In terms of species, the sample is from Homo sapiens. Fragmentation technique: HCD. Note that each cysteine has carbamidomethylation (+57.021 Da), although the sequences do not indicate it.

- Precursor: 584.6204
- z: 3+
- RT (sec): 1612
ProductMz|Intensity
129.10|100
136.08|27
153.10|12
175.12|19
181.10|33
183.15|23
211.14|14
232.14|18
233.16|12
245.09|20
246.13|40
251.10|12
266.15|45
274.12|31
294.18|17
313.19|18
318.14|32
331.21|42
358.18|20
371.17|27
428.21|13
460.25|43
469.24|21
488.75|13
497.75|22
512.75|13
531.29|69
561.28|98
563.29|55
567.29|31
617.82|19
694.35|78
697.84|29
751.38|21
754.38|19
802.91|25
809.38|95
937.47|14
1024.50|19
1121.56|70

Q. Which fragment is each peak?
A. 175.12 y1 +R, 232.14 y2 +G, 331.21 y3 +V, 460.25 y4 +E, 531.29 y5 +A, 266.15 y5(2+), 694.35 y6 +Y, 809.38 y7 +D, 937.47 y8 +K, 469.24 y8(2+), 1024.50 y9 +S, 512.75 y9(2+), 1121.56 y10 +P, 561.28 y10(2+), 617.82 y11(2+) +L, 697.84 y12(2+) +C, 754.38 y13(2+) +I, 802.91 y14(2+) +P, 245.09 b2 +M(ox)P, 358.18 b3 +I, 181.10 b2-CH4SO, 294.18 b3-CH4SO, 567.29 b5-CH4SO, 751.38 b7-CH4SO, 563.29 parent-CH4SO(3+), 183.15 internal PI-CO, 211.14 internal PI, 246.13 internal IC-CO, 274.12 internal IC, 313.19 internal PSK, 371.17 internal PIC, 428.21 internal PSKD, 136.08 imm Y

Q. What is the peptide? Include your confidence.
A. M(ox)PICLPSKDYAEVGR
Probability correct: 99%
Alternatives: none

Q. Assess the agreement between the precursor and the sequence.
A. That is an error of +0.7 ppm, since the calculated m/z is 584.6200.

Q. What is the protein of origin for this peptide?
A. Haptoglobin (HP, P00738), residues 263 to 277.

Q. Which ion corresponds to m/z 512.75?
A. The signal at m/z 512.75 corresponds to y9(2+), namely the last 9 residues (SKDYAEVGR), charge 2+.

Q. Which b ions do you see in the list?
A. b2 and b3.